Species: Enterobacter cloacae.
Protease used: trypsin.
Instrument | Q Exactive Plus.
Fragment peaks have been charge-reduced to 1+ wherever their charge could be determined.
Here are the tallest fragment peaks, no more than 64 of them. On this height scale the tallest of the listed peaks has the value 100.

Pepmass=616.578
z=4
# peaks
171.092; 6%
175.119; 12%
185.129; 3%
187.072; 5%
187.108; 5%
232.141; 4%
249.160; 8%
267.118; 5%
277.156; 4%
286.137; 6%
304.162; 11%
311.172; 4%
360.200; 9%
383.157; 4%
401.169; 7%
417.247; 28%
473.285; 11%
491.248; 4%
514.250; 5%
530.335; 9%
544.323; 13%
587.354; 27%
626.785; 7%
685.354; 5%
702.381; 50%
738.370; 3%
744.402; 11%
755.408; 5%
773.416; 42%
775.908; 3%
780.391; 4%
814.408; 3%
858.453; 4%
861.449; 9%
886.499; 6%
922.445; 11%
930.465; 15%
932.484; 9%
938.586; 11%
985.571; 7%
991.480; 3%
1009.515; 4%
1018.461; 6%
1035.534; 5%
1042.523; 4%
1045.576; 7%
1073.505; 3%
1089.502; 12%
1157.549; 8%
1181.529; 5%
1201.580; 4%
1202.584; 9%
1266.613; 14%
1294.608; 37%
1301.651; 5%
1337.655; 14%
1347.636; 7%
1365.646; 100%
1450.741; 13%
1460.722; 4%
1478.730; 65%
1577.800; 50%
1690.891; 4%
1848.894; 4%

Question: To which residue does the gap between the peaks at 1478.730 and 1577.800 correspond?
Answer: Between the peaks lies a gap of 99.070, matching valine (V), for which the residue mass is 99.068.

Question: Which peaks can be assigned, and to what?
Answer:
b12	1365.646
b13	1478.730
b14	1577.800
y6	702.381
y7	773.416
b11	1294.608
y3	417.247
y5	587.354
b17-NH3(2+)	930.465
a11	1266.613
a12	1337.655
a13	1450.741
y1	175.119
y2	304.162
y4	530.335
a2	249.160
b10	1157.549
y9	985.571
b12-H2O	1347.636
y8	886.499
AN[+0.9840] internal	187.072
y7-H2O	755.408
y6-NH3	685.354
b13-H2O	1460.722
b9	1042.523
b15	1690.891
b14-H2O(2+)	780.391
b2	277.156
AI internal	185.129
b7	814.408

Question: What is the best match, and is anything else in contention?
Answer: IYTGHEILDDHAIVIAN[+0.9840]GLIER (99%)

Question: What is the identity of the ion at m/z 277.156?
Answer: What appears at m/z 277.156 is b2, namely the first 2 residues (IY), charge 1+.

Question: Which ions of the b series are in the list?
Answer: b2, b7, b9, b10, b11, b12, b13, b14 and b15.